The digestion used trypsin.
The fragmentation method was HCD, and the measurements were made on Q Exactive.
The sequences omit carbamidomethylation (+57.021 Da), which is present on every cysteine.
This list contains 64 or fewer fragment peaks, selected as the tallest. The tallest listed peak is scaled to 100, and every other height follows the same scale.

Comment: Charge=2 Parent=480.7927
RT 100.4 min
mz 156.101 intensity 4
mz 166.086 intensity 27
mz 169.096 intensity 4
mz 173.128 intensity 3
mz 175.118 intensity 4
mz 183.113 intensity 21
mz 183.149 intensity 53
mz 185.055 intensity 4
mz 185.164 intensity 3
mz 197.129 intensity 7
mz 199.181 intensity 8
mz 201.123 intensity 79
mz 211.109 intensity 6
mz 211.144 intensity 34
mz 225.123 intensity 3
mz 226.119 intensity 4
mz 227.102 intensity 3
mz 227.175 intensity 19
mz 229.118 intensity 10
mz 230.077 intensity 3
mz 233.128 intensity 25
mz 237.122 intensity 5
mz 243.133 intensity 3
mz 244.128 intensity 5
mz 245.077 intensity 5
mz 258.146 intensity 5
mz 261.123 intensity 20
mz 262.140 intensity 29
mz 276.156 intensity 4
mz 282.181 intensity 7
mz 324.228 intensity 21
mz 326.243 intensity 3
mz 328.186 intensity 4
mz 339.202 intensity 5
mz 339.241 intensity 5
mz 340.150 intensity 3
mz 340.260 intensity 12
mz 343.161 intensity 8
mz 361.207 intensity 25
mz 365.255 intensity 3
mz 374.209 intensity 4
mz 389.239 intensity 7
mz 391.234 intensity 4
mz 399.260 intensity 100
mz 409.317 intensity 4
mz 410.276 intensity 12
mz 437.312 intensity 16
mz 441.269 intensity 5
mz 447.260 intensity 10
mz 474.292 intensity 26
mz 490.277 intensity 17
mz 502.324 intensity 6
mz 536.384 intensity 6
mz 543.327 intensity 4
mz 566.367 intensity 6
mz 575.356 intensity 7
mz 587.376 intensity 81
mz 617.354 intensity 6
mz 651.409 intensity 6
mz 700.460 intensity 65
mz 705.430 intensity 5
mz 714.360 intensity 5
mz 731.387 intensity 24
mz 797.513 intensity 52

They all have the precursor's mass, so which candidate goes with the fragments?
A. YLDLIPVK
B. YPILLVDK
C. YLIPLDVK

Choice B (YPILLVDK). Count of matched b and y ions: 2 for A, 9 for B and 4 for C.

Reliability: very high
Interpreted peaks:
183.149 internal-PI-28
199.181 internal-IL-28
211.144 internal-PI
227.175 internal-IL
233.128 a2
244.128 y2-18
261.123 b2
262.140 y2
324.228 internal-PIL
326.243 internal-LLV
328.186 internal-LVD
340.260 internal-ILL
361.207 y3
374.209 b3
399.260 y7^2+
437.312 internal-PILL
441.269 internal-LLVD
474.292 y4
536.384 internal-PILLV
587.376 y5
651.409 internal-PILLVD
700.460 y6
797.513 y7